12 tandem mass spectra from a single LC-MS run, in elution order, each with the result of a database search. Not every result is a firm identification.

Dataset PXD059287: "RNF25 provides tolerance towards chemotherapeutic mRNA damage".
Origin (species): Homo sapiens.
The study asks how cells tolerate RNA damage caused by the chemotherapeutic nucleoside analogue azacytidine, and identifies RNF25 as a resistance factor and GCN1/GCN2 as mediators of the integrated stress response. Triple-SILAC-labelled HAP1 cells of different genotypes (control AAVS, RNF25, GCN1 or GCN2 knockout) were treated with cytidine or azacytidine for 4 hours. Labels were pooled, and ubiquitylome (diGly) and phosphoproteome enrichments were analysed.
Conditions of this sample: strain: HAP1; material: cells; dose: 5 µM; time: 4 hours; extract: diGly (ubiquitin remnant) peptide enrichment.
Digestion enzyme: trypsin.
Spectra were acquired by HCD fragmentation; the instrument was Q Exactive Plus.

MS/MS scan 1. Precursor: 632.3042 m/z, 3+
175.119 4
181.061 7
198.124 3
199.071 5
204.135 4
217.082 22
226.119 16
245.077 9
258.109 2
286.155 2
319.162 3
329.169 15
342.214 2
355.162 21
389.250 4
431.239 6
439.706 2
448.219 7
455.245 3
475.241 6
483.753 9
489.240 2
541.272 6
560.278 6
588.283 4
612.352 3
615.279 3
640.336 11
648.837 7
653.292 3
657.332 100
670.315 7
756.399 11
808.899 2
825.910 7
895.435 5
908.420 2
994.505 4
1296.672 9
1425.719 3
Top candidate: DEPQEPSNK[GG]VPEQQR
Certainty: very strong
Molecular formula: C77H123N25O31 | Precursor error: +4.8 ppm | From protein: Nucleoprotein TPR (TPR, P12270) | Protein positions: 1629-1643
Fragment matches:
175.119 y1
198.124 int(PQ-CO)
217.082 a2
226.119 int(PQ)
245.077 b2
258.109 int(QE)
286.155 y2-NH3
329.169 y5^2
342.214 int(K[GG]V)
355.162 int(EPQ)
431.239 y3
541.272 int(PSNK[GG])
560.278 y4
648.837 y10^2
653.292 int(PQEPSN)
657.332 y5
756.399 y6
825.910 y13^2
1296.672 y10
1425.719 y11

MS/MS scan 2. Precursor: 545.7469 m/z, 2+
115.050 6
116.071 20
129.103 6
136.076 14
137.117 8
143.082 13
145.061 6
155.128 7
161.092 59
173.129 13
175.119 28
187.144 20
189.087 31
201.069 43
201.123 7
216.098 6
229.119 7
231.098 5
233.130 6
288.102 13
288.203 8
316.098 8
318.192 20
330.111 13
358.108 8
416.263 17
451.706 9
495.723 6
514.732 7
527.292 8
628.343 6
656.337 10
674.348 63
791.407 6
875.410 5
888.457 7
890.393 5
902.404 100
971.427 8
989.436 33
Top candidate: TSC[+125.0477]EEQIR
Certainty: strong
From protein: Roquin-2 (RC3H2, Q9HBD1) | Protein positions: 769-776
Fragment matches:
161.092 a2
175.119 y1
189.087 b2
288.102 int(SC[+125.0477]-CO)
288.203 y2
316.098 int(SC[+125.0477])
330.111 int(C[+125.0477]E-CO)
358.108 int(C[+125.0477]E)
416.263 y3
451.706 y6^2
527.292 y4-H2O
656.337 y5-H2O
674.348 y5
902.404 y6
971.427 y7-H2O
989.436 y7

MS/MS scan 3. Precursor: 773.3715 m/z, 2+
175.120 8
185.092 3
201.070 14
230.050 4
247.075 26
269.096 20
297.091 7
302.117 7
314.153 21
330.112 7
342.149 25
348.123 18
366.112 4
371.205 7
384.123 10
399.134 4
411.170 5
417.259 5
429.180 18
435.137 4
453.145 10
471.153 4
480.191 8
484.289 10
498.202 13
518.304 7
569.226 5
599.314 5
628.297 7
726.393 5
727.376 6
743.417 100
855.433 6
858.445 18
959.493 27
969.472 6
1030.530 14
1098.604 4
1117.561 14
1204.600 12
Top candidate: C[+125.0477]LSSATDPQTK[+114.0429]R
Certainty: strong
From protein: Protein transport protein Sec31A (SEC31A, O94979) | Protein positions: 1130-1141
Fragment matches:
175.120 y1
201.070 a1
314.153 a2
342.149 b2
411.170 b3-H2O
417.259 y2
429.180 b3
498.202 b4-H2O
518.304 y3
726.393 y5-NH3
743.417 y5
858.445 y6
959.493 y7
1030.530 y8
1117.561 y9
1204.600 y10

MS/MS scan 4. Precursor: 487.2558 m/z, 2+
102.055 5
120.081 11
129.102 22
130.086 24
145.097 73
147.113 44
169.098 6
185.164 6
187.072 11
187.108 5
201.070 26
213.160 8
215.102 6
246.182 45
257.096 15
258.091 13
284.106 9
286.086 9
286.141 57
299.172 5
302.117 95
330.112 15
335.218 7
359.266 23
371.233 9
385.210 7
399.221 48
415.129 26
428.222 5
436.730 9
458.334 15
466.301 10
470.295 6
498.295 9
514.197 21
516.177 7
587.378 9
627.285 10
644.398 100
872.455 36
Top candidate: TC[+125.0477]GEVIVK
Certainty: strong
From protein: Zinc finger protein 281 (ZNF281, Q9Y2X9) | Protein positions: 366-373
Fragment matches:
102.055 immonium E
129.102 y1-H2O
130.086 y1-NH3
147.113 y1
185.164 int(VI-CO)
187.072 int(GE)
213.160 int(VI)
246.182 y2
258.091 int(C[+125.0477]G-CO)
286.086 int(C[+125.0477]G)
286.141 int(GEV)
302.117 a2
330.112 b2
359.266 y3
399.221 int(GEVI)
415.129 int(C[+125.0477]GE)
428.222 y7-NH3^2
436.730 y7^2
458.334 y4
514.197 int(C[+125.0477]GEV)
516.177 b4
587.378 y5
644.398 y6
872.455 y7

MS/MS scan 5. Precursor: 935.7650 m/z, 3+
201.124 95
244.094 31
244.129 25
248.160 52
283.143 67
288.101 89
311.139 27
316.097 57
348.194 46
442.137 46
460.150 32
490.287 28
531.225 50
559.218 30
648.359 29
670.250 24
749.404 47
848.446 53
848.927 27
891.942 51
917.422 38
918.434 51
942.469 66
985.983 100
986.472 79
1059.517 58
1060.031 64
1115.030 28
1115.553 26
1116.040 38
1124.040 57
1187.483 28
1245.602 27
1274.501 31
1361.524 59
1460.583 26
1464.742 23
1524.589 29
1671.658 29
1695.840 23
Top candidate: SC[+125.0477]SGVEFSTSGSSNTDTGKVTGTLETK
Certainty: strong
From protein: Non-selective voltage-gated ion channel VDAC2 (VDAC2, P45880) | Protein positions: 46-72
Fragment matches:
201.124 int(VT)
244.129 int(SGV)
248.160 y2
288.101 a2
316.097 b2
442.137 b4-H2O
460.150 b4
490.287 y4
531.225 a5
559.218 b5
648.359 y6
670.250 b6-H2O
749.404 y7
891.942 y18^2
942.469 y19^2
985.983 y20^2
1059.517 y21^2
1115.030 y22-H2O^2
1124.040 y22^2
1245.602 y25^2
1464.742 y14
1671.658 b16
1695.840 y17

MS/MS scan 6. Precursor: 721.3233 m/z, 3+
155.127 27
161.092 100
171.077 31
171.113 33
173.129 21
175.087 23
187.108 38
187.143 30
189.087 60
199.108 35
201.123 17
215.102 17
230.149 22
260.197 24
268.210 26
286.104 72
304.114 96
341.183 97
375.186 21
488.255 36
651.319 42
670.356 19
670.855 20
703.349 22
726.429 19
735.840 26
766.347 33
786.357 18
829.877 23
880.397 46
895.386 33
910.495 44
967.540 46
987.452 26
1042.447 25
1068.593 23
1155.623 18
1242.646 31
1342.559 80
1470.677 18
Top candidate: TSDVTSTKGNEFEDYC[+125.0477]LK
Certainty: strong
From protein: Probable ATP-dependent RNA helicase DDX6 (DDX6, P26196) | Protein positions: 87-104
Fragment matches:
161.092 a2
171.077 b2-H2O
173.129 int(VT-CO)
187.108 int(DV-CO)
189.087 b2
201.123 int(VT)
215.102 int(DV)
230.149 int(TK)
260.197 y2
286.104 b3-H2O
304.114 b3
488.255 y3
651.319 y4
735.840 y11^2
766.347 y5
786.357 y12^2
829.877 y13^2
880.397 y14^2
895.386 y6
987.452 y16^2
1042.447 y7
1342.559 y10
1470.677 y11

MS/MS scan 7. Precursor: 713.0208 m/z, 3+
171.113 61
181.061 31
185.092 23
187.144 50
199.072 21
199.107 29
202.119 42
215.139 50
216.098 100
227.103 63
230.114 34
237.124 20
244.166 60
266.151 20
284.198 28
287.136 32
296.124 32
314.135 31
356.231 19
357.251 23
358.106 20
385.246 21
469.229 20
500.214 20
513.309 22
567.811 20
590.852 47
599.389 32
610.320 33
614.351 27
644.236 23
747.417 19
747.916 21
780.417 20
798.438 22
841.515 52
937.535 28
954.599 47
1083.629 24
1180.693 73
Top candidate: SQAC[+125.0477]EPSEPEIEIK[+114.0429]LPK
Certainty: strong
From protein: DNA (cytosine-5)-methyltransferase 1 (DNMT1, P26358) | Protein positions: 1122-1138
Fragment matches:
185.092 int(PS)
199.072 b2-NH3
199.107 int(EP-CO)
216.098 b2
227.103 int(EP)
244.166 y2
287.136 b3
296.124 int(EPS-H2O)
314.135 int(EPS)
356.231 int(IK[+114.0429])
357.251 y3
358.106 int(C[+125.0477]E)
469.229 int(EPEI)
590.852 y9^2
599.389 y4
644.236 b5
747.417 y12^2
747.916 y12^2+i
841.515 y6
954.599 y7
1180.693 y9

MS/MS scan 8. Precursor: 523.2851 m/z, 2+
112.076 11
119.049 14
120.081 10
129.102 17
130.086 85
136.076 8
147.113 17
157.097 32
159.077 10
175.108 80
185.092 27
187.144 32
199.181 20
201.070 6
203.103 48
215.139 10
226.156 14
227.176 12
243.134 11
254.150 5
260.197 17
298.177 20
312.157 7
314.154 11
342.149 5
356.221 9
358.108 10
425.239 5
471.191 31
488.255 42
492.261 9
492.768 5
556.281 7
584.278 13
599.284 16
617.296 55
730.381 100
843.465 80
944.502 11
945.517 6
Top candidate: TTIIEC[+125.0477]LK
Certainty: strong
From protein: DNA repair protein RAD50 (RAD50, Q92878) | Protein positions: 43-50
Fragment matches:
129.102 y1-H2O
130.086 y1-NH3
147.113 y1
175.108 a2
185.092 b2-H2O
187.144 int(TI-CO)
199.181 int(II-CO)
203.103 b2
215.139 int(TI)
227.176 int(II)
243.134 int(IE)
260.197 y2
298.177 b3-H2O
314.154 int(C[+125.0477]L-CO)
342.149 int(C[+125.0477]L)
356.221 int(IIE)
358.108 int(EC[+125.0477])
471.191 int(IEC[+125.0477])
488.255 y3
584.278 int(IIEC[+125.0477])
599.284 y4-H2O
617.296 y4
730.381 y5
843.465 y6

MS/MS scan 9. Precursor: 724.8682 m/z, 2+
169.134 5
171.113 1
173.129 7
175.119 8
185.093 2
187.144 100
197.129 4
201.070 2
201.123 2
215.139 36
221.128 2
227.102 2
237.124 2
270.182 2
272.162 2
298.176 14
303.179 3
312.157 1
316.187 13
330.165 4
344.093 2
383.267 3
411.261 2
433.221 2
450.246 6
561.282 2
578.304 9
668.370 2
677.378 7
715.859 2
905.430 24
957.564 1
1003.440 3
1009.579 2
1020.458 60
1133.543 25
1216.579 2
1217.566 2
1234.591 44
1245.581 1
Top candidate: TLTIDC[+125.0477]VQFQR
Certainty: strong
From protein: Carnitine O-palmitoyltransferase 2, mitochondrial (CPT2, P23786) | Protein positions: 440-450
Fragment matches:
175.119 y1
187.144 a2
197.129 b2-H2O
215.139 b2
298.176 b3-H2O
303.179 y2
312.157 int(TID-H2O)
316.187 b3
330.165 int(TID)
344.093 int(DC[+125.0477])
411.261 b4-H2O
433.221 y3-NH3
450.246 y3
561.282 y4-NH3
578.304 y4
677.378 y5
715.859 p-H2O^2
905.430 y6
1003.440 y7-NH3
1020.458 y7
1133.543 y8
1216.579 y9-H2O
1217.566 y9-NH3
1234.591 y9

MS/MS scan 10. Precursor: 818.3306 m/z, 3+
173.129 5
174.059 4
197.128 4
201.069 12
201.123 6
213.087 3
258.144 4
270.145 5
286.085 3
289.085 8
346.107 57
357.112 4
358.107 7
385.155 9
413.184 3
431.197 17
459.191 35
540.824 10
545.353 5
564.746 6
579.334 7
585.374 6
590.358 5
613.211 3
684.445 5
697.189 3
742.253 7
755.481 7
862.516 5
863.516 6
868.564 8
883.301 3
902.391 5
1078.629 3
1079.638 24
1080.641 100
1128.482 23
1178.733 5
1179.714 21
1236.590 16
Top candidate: C[+125.0477]GVC[+125.0477]EVC[+125.0477]QQPEC[+125.0477]GK[+114.0429]C[+125.0477]K
Certainty: weak
Not ruled out: C[+125.0477]GVC[+125.0477]EVC[+125.0477]QQPEC[+125.0477]GKC[+125.0477]K[+114.0429] [weak]
From protein: DNA (cytosine-5)-methyltransferase 1 (DNMT1, P26358) | Protein positions: 653-668
Fragment matches under the best match:
201.069 a1
286.085 b2
385.155 b3
564.746 y7^2
613.211 b4
742.253 b5
902.391 y5
1128.482 y7

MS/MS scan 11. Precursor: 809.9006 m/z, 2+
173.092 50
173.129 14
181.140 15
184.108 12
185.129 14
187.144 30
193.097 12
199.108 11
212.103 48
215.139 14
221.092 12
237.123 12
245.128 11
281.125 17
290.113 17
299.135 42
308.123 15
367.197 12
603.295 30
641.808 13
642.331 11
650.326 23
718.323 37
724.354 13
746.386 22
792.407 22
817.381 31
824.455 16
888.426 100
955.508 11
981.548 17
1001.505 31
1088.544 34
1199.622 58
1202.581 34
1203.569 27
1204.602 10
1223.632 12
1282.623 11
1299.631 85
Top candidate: TAFPNSIAVDLC[+125.0477]SR
Certainty: strong
From protein: HEAT repeat-containing protein 3 (HEATR3, Q7Z4Q2) | Protein positions: 435-448
Fragment matches:
173.092 b2
184.108 int(PN-CO)
185.129 int(IA)
212.103 int(PN)
245.128 y2-NH3
281.125 int(PNS-H2O)
299.135 int(PNS)
603.295 y4
641.808 y11-NH3^2
650.326 y11^2
718.323 y5
817.381 y6
888.426 y7
1001.505 y8
1088.544 y9
1202.581 y10
1282.623 y11-NH3
1299.631 y11

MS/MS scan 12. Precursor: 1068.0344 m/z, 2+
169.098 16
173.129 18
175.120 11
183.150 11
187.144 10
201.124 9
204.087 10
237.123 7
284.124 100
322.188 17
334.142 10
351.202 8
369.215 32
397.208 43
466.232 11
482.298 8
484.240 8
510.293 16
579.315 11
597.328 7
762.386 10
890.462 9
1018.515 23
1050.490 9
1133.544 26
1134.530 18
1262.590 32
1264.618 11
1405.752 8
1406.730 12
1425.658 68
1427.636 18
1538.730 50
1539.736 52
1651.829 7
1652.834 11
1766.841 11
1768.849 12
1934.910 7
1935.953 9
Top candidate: SLPADILYEDQQC[+125.0477]LVFR
Certainty: strong
From protein: Adenosine 5'-monophosphoramidase HINT2 (HINT2, Q9BX68) | Protein positions: 63-79
Fragment matches:
169.098 int(PA)
173.129 a2
175.120 y1
201.124 b2
284.124 int(PAD)
322.188 y2
351.202 b4-H2O
369.215 b4
397.208 int(LPAD)
466.232 b5-H2O
484.240 b5
510.293 int(PADIL)
579.315 b6-H2O
597.328 b6
762.386 y5
890.462 y6
1018.515 y7
1133.544 y8
1262.590 y9
1425.658 y10
1538.730 y11
1539.736 y11+i
1651.829 y12
1652.834 y12+i
1766.841 y13
1934.910 y15